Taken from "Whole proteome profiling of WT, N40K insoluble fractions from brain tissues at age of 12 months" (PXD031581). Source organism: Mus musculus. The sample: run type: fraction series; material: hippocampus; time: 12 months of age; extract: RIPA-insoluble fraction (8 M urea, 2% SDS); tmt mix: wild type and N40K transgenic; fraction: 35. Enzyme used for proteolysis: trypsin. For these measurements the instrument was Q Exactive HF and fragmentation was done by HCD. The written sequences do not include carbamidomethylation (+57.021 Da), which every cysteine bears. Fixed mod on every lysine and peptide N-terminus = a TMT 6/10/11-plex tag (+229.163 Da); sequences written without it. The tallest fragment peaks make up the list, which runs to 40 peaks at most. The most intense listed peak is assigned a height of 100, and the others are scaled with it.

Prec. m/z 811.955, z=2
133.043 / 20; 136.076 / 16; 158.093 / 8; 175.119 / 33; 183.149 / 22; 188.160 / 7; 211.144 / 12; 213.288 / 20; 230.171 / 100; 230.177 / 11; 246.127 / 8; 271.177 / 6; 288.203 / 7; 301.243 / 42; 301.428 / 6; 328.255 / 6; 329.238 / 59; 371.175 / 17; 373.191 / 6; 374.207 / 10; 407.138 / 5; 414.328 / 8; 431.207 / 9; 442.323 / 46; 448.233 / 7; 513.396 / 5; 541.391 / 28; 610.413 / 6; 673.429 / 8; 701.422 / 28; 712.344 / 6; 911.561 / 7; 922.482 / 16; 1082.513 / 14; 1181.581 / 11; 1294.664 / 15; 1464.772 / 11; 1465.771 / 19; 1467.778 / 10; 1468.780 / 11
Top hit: VLVCPIYTCLR
Conf.: 0.99
Lower-ranked matches: none in contention
PTMs: only the fixed ones
Formula: C70[13C]4H124N17[15N]O18S2
Calculated mass: 1621.8887 Da
Intensity explained: 82%
Bonds covered: 8 of 10
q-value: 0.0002
Protein: CBP80/20-dependent translation initiation factor (Ctif, Q6PEE2)
Neutral mass: 1621.895 Da
Peak annotations: 133.043 imm. C(cam), 136.076 imm. Y, 158.093 y1-17, 175.119 y1, 183.149 internal-PI-28, 211.144 internal-PI, 230.171 whole tag, 271.177 y2-17, 288.203 y2, 301.243 a1, 329.238 b1, 371.175 internal-CPI, 373.191 internal-LVC, 374.207 internal-PIY, 414.328 a2, 431.207 y3-17, 442.323 b2, 448.233 y3, 513.396 a3, 541.391 b3, 673.429 a4, 701.422 b4, 712.344 y5, 911.561 b6, 922.482 y7, 1082.513 y8, 1181.581 y9, 1294.664 y10